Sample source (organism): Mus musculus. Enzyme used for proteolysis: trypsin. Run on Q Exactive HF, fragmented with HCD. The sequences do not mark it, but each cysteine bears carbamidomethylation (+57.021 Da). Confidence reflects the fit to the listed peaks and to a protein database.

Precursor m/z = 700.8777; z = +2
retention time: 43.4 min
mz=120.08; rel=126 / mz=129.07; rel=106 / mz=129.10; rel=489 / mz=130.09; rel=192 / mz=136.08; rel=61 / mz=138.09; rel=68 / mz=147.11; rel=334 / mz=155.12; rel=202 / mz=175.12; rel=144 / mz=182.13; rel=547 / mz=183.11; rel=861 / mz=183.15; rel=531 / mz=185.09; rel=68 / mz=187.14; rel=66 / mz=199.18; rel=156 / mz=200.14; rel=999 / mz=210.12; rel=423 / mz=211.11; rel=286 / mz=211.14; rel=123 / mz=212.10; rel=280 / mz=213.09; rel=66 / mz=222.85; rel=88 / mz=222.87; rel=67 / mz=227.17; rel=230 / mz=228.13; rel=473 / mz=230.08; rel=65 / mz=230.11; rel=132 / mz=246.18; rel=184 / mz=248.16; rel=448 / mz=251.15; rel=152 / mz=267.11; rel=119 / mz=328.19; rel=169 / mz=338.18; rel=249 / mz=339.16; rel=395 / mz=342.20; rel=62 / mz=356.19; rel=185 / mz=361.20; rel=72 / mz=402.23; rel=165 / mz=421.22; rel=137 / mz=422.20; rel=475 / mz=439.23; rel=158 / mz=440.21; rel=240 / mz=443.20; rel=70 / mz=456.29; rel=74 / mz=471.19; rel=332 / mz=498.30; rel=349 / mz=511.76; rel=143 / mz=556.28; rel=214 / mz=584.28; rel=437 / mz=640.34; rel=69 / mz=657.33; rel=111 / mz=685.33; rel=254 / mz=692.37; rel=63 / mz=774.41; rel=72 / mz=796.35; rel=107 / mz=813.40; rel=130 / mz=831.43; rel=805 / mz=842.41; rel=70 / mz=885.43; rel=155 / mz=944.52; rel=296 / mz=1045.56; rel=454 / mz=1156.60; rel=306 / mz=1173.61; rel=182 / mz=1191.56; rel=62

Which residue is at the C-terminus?
Lysine, K.

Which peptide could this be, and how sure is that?
QVQTIGFEHITK
Posterior probability: 0.99

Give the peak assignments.
a2 200.14
y7 831.43
y1-18 129.10
b2 228.13
y9 1045.56
y2 248.16
b2-18 210.12
b3-17 339.16
y4 498.30
y1 147.11
internal-GFEH 471.19
y10-17 1156.60
y8 944.52
b2-17 211.11
internal-QT-18 212.10
b3-18 338.18
b4-17 440.21
y1-17 130.09
b3 356.19
y10 1173.61
b4-18 439.23
internal-HI 251.15
b9-18(2+) 511.76
internal-QT 230.11
Imm-F 120.08
internal-EH 267.11
b7 774.41

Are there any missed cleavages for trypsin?
No.

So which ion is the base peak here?
At m/z 200.14 the ion is a2, which denotes the first 2 residues (QV), charge 1+, minus CO.

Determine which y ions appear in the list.
y1, y2, y4, y7, y8, y9 and y10.

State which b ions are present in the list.
b2, b3 and b7.